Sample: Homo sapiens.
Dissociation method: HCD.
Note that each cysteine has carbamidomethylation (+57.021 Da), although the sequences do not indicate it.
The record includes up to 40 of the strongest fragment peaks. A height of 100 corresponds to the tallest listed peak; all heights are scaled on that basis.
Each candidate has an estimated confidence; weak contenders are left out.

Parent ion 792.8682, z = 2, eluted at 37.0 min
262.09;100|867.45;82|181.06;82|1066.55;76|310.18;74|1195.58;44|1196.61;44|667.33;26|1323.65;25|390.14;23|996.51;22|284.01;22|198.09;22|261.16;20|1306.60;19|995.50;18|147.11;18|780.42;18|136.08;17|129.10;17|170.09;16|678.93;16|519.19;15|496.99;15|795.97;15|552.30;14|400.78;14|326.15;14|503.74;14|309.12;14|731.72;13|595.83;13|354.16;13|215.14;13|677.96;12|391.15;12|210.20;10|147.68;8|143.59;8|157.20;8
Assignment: NM[+15.9949]QEAQSIDEIYK - 99%
Modified residues: oxidation on M2 | Theoretical neutral mass: 1583.7137 Da | Precursor error: +5.1 ppm | Intensity explained: 59% | Backbone bonds with an ion: 10 of 12 | Protein: COP9 signalosome complex subunit 5 (COPS5, Q92905) | Protein positions: 18-30 | Order not fixed by the main ion series: N1-M2, E10-I11
Assignments: 262.09 [b2], 867.45 [y7], 1066.55 [y9], 310.18 [y2], 1195.58 [y10], 667.33 [y5], 1323.65 [y11], 390.14 [b3], 198.09 [b2-CH4SO], 995.50 [y8], 147.11 [y1], 780.42 [y6], 136.08 [immonium Y], 129.10 [y1-H2O], 519.19 [b4], 552.30 [y4], 326.15 [b3-CH4SO]